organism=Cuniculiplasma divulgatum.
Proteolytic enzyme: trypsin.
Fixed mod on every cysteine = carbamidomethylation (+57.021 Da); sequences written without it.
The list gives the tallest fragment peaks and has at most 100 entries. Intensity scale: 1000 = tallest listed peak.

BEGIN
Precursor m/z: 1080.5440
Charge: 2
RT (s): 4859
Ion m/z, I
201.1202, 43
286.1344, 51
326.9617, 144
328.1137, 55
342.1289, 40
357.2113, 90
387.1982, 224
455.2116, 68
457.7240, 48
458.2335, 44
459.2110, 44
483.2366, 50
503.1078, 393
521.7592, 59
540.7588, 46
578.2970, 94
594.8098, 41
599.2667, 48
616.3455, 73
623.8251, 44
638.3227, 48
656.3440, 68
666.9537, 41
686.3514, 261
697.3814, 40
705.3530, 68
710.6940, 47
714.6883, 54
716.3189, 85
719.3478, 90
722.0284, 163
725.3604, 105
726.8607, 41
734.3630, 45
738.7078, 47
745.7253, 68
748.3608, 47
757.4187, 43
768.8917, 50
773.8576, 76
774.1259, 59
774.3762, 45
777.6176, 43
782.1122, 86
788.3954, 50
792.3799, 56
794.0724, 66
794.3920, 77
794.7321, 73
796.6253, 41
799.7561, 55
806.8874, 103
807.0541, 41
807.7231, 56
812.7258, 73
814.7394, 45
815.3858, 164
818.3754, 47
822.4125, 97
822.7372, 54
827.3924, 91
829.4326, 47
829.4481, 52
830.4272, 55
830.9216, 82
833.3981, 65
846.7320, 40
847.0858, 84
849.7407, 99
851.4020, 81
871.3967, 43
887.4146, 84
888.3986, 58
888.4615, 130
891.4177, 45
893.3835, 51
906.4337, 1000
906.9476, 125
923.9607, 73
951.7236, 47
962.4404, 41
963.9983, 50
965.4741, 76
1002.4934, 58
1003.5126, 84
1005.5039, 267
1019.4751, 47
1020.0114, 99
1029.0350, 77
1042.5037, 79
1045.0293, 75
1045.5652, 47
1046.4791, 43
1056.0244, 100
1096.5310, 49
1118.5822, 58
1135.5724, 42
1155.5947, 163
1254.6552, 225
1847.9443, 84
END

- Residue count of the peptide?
  Residue count: 19.

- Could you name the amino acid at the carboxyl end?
  R = arginine.

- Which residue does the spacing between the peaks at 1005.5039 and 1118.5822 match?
  Observed difference: 113.0783. Matching residue: leucine or isoleucine (L/I). Residue mass: 113.0841.

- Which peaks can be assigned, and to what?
  328.1137 (b3-H2O), 387.1982 (y3), 459.2110 (b4), 623.8251 (y11²⁺), 686.3514 (y6), 716.3189 (b6), 815.3858 (b7), 906.4337 (y8), 963.9983 (y17-NH3²⁺), 1005.5039 (y9), 1042.5037 (b9), 1118.5822 (y10), 1155.5947 (b10), 1254.6552 (b11)

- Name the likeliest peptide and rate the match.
  ESELQEVVQLVGYDALPDR
Confidence in the match: firm
Other contenders: -